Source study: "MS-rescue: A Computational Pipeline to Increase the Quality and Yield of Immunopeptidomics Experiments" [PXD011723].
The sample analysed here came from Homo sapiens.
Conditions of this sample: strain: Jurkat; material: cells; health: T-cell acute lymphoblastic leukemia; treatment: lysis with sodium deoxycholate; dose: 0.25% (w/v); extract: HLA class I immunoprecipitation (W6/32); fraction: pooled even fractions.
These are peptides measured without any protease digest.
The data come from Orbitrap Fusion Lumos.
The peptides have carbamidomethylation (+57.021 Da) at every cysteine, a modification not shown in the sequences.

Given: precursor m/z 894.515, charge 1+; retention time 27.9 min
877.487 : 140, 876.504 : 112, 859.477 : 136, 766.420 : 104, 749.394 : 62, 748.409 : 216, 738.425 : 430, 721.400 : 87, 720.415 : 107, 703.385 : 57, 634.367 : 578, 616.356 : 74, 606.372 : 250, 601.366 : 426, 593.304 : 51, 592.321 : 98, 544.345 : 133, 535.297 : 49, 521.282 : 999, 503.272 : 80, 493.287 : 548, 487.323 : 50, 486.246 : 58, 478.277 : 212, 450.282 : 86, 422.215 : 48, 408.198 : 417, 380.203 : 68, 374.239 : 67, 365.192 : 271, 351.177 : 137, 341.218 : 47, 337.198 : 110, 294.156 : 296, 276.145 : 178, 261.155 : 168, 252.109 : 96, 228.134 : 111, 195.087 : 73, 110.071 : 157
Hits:
1) GVHGGLINK	moderate, 75%
2) GVHGGILNK	very low, 20%
Neutral mass: 893.508 Da
Peak identities, taking the likeliest candidate: 261.16 = y2 +NK, 374.24 = y3 +I, 487.32 = y4 +L, 544.35 = y5 +G, 601.37 = y6 +G, 738.43 = y7 +H, 294.16 = b3 +GVH, 351.18 = b4 +G, 408.20 = b5 +G, 521.28 = b6 +L, 634.37 = b7 +I, 748.41 = b8 +N, 721.40 = y7-NH3, 503.27 = b6-H2O, 616.36 = b7-H2O, 380.20 = a5, 493.29 = a6, 606.37 = a7, 720.42 = a8, 876.50 = precursor-H2O, 877.49 = precursor-NH3, 195.09 = int. HG, 228.13 = int. IN, 252.11 = int. HGG, 341.22 = int. LIN, 365.19 = int. HGGL, 110.07 = immonium H